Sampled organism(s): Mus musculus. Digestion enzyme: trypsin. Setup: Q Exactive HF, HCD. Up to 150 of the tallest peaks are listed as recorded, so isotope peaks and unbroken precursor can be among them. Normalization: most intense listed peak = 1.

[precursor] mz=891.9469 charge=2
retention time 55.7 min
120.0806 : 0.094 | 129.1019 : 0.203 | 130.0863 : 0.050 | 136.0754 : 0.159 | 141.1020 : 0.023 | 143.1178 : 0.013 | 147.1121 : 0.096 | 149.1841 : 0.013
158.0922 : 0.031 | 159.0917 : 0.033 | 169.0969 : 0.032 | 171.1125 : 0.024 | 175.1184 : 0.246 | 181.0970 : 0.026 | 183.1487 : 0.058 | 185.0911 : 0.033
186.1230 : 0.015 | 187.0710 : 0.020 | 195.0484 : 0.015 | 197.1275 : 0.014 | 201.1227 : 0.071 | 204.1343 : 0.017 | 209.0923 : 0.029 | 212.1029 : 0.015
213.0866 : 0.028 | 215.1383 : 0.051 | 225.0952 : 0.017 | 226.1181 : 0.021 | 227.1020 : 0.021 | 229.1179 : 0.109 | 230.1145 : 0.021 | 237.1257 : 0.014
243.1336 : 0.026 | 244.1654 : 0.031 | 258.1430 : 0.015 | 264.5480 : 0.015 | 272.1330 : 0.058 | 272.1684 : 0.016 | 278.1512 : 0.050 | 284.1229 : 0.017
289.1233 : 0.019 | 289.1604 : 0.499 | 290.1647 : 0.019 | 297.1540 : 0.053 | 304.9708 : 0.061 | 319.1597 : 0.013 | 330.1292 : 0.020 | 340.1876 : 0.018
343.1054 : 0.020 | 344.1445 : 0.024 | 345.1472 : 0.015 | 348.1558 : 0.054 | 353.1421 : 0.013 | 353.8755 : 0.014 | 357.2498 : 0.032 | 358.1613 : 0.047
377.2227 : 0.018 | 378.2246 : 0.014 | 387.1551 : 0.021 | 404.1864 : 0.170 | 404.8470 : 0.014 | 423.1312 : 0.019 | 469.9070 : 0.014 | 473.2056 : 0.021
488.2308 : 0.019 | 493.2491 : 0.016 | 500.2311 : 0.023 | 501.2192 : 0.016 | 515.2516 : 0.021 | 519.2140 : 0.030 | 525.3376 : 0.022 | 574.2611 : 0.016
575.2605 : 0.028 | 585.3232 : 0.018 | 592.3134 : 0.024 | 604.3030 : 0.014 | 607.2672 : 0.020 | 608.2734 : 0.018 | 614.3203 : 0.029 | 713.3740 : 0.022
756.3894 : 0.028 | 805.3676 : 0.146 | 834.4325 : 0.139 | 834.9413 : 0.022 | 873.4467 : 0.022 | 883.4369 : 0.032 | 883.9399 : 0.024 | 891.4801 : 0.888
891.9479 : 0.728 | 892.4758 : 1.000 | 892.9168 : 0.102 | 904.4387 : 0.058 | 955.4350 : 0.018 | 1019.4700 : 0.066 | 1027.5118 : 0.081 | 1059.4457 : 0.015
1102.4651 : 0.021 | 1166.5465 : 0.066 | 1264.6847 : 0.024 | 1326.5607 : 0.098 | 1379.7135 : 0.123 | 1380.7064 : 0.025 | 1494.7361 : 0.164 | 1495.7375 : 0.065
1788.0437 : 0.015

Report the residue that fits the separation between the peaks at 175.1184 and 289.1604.
Measured gap 114.0420 versus residue mass 114.0429: a match to asparagine (N).

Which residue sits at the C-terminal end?
Arginine, R.

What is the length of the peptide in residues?
Residues: 15.

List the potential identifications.
1. DLEIERPILGQN(deam)DNR (99%)

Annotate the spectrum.
- 143.1178: internal LG-CO
- 158.0922: y1-NH3
- 171.1125: internal LG
- 175.1184: y1
- 201.1227: a2
- 215.1383: internal LE-CO
- 229.1179: b2
- 243.1336: internal LE
- 272.1330: y2-NH3
- 289.1604: y2
- 290.1647: y2+i
- 358.1613: b3
- 404.1864: y3
- 519.2140: y4
- 592.3134: y10²⁺
- 713.3740: y12²⁺
- 756.3894: b6
- 834.4325: y14²⁺
- 834.9413: y14²⁺+i
- 883.4369: parent-NH3²⁺
- 883.9399: parent-NH3²⁺+i
- 891.9479: parent²⁺
- 1027.5118: y9
- 1264.6847: b11
- 1379.7135: b12
- 1380.7064: b12+i
- 1494.7361: b13
- 1495.7375: b13+i

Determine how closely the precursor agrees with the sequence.
That is an error of -6.5 ppm, since the calculated m/z is 891.9527.

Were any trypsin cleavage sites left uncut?
Missed cleavages: none.